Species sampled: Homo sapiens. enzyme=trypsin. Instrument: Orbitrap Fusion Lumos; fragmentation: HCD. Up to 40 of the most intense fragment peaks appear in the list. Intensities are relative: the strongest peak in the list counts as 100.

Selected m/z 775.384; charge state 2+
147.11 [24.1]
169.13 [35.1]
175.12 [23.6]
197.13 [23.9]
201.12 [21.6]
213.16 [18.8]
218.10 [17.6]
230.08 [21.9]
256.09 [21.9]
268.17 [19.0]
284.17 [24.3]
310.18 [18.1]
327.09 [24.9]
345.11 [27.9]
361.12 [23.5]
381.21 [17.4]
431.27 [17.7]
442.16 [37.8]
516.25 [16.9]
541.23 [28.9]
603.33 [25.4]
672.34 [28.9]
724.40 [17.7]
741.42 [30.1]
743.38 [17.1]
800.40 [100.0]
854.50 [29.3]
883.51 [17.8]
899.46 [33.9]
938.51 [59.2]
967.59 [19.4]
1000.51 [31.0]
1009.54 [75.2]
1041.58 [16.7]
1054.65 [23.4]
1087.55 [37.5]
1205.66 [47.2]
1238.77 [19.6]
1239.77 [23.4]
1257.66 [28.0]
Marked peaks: 147.11: y1; 938.51: y8; 1009.54: y9; 1205.66: y11; 603.33: y11 2+; 230.08: b2; 345.11: b3; 442.16: b4; 541.23: b5; 327.09: b3-H2O; 268.17: internal PVA
Sequence: [Formyl]-SNDPVAYALAEMLK
Reliability: 35%
Measured neutral mass: 1548.753 Da